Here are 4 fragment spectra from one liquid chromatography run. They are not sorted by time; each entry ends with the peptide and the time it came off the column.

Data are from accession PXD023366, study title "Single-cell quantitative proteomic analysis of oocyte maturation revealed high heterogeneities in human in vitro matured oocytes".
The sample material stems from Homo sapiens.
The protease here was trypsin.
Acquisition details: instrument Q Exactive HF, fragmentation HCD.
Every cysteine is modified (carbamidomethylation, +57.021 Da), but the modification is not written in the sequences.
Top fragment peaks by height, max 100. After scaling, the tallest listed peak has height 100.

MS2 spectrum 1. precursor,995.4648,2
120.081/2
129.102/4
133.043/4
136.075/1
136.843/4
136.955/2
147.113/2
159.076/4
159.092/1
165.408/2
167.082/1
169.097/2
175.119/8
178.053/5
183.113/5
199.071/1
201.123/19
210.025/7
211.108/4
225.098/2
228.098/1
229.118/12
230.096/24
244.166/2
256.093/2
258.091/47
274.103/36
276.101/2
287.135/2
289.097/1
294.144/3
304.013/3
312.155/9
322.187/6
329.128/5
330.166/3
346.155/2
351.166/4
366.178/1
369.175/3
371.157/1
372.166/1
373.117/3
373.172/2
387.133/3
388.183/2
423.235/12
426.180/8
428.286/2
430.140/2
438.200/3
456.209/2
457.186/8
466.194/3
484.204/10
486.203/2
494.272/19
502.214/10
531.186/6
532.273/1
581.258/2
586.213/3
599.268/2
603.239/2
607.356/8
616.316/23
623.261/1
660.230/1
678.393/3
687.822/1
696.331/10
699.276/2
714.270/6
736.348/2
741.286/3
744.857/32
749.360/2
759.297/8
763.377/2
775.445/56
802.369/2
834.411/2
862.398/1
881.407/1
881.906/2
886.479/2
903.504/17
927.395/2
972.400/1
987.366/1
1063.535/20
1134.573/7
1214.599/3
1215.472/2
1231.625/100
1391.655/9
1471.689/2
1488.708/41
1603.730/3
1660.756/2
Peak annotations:
ion	m/z
imm F	120.081
imm C(cam)	133.043
internal TG	159.076
internal PA	169.097
y1	175.119
a2	201.123
b2-18	211.108
b2	229.118
internal PC-28	230.096
internal TGD-18	256.093
internal PC	258.091
internal TGD	274.103
internal CQ	289.097
b3-18	312.155
y2	322.187
internal CPA	329.128
b3	330.166
b4-18	369.175
internal TGDP	371.157
internal DPC	373.117
internal VTGD	373.172
y3	423.235
internal PCPA	426.180
internal GDPC	430.140
internal PACQ	457.186
b5-18	484.204
y4	494.272
b5	502.214
y9^2+	532.273
b6-18	581.258
internal PCPAC	586.213
b6	599.268
y5	607.356
y11^2+	616.316
y6	678.393
y12-17^2+	687.822
y12^2+	696.331
internal PCPACQ	714.270
y13-17^2+	736.348
b7-18	741.286
y13^2+	744.857
b7	759.297
y7	775.445
y14^2+	802.369
y16^2+	881.407
y16^2+ isotope	881.906
y8-17	886.479
y8	903.504
b9	927.395
y9	1063.535
y10	1134.573
y11-17	1214.599
b11	1215.472
y11	1231.625
y12	1391.655
y13-17	1471.689
y13	1488.708
y14	1603.730
y15	1660.756
Call: EVTGDPCPACQPALATFR
Assignment confidence: 0.99
tR = 40.7 min

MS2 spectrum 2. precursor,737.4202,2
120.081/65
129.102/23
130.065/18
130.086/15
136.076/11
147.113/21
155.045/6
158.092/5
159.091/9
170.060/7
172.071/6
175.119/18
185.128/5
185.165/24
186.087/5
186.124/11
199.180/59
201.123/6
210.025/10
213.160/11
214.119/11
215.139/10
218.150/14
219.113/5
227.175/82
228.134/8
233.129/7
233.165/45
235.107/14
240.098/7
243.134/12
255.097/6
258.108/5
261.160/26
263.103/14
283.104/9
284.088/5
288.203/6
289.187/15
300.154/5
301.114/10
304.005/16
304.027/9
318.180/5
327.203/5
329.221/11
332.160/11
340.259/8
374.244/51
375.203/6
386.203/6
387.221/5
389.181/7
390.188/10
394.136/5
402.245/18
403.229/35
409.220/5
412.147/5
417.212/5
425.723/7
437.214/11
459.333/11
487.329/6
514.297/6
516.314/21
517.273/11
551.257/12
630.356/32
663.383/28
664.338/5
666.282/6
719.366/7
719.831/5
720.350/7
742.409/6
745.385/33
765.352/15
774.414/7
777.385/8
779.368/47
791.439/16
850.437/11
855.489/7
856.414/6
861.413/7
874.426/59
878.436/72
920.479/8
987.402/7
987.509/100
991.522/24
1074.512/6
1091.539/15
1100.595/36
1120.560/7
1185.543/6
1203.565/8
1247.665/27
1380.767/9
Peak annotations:
ion	m/z
imm F	120.081
y1-17	158.092
y1	175.119
a2	199.180
b2	227.175
y2	288.203
b3	374.244
y3	402.245
a4	459.333
b4	487.329
y4	517.273
y5	630.356
y6	745.385
y7-18	856.414
y7	874.426
y8	987.509
y9	1100.595
y10	1247.665
Call: LLFILEDLDNIR
Assignment confidence: 0.99
Looks chimeric with: LGEHNIDVLEGNEQFINAAK [z=3] - y1 147.113, y2 218.150, y3 289.187, b3 300.154, y4 403.229, b4 437.214, y5 516.314, b5 551.257, y6 663.383, b6 664.338, b7 779.368, y7 791.439, b8 878.436, y8 920.479, b9 991.522, b10 1120.560
tR = 85.9 min

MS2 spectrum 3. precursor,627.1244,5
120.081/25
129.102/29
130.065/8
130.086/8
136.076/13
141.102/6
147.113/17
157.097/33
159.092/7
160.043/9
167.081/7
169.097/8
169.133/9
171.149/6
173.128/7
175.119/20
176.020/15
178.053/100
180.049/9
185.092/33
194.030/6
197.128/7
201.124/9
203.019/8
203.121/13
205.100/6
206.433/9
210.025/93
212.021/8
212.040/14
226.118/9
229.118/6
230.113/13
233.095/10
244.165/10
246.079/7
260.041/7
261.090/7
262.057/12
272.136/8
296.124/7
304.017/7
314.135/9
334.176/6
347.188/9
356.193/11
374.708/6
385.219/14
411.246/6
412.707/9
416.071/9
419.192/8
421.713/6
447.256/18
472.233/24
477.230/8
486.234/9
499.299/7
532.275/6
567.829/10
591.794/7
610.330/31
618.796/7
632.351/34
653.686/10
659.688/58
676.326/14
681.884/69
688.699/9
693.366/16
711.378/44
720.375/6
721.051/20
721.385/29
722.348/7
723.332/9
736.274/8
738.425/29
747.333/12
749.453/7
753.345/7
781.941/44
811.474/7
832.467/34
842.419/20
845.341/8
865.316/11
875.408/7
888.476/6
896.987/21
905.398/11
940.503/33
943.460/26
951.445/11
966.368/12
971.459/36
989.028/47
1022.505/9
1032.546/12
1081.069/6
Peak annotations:
ion	m/z
internal VG-28	129.102
internal VG	157.097
internal PS-18	167.081
internal SL-28	173.128
y1	175.119
internal PS	185.092
internal SL	201.124
internal TM-28	205.100
internal PQ	226.118
internal VE	229.118
internal QT	230.113
internal TM	233.095
internal ME	261.090
b2	272.136
internal EPS-18	296.124
internal EPS	314.135
b6-18^2+	347.188
b6^2+	356.193
b3	385.219
y3	411.246
b7-18^2+	412.707
b7^2+	421.713
b8-18^2+	477.230
b8^2+	486.234
y10^2+	567.829
b5	610.330
y11^2+	632.351
y18^3+	659.688
y12^2+	681.884
y19^3+	688.699
b6-18	693.366
b6	711.378
y20^3+	721.051
y20^3+ isotope	721.385
y13^2+	738.425
y14^2+	781.941
y15^2+	832.467
b7	842.419
y16-17^2+	888.476
y16^2+	896.987
y17^2+	940.503
b8	971.459
y18^2+	989.028
y19^2+	1032.546
y20^2+	1081.069
Call: DRLPQTMEPSPSETSLVERPQVGSVVHR
Assignment confidence: 0.99
tR = 35.9 min

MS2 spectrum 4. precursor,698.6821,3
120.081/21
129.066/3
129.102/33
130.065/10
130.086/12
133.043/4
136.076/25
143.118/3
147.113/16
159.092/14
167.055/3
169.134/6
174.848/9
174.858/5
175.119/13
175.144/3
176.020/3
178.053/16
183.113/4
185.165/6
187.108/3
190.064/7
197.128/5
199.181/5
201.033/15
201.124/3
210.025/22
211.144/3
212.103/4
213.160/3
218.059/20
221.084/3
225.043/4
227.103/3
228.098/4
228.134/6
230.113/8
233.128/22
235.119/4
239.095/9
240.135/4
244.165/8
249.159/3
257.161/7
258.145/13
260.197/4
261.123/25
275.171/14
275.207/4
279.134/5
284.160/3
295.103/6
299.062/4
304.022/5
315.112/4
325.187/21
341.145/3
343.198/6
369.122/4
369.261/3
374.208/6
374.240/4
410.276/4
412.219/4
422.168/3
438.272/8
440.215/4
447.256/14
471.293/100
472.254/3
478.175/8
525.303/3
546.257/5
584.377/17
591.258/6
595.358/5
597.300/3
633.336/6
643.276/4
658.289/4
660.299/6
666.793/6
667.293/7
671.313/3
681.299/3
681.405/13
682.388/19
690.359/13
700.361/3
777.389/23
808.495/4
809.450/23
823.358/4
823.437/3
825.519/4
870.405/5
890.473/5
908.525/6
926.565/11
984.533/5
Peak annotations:
ion	m/z
y1-18	129.102
y1-17	130.086
imm C(cam)	133.043
imm Y	136.076
y1	147.113
a2	190.064
b2	218.059
y2-18	257.161
y2-17	258.145
y2	275.171
b3	315.112
internal PVQ	325.187
internal TQL	343.198
internal PYI	374.208
y3	374.240
internal IPVQ	438.272
y4	471.293
b4	478.175
internal PYIGD	546.257
y5	584.377
b5	591.258
internal PYIGDN	660.299
y7-17	808.495
y7	825.519
y15^2+	890.473
y8	926.565
Call: GCPYIGDNYQTQLIPVQK
Assignment confidence: 0.99
tR = 49.7 min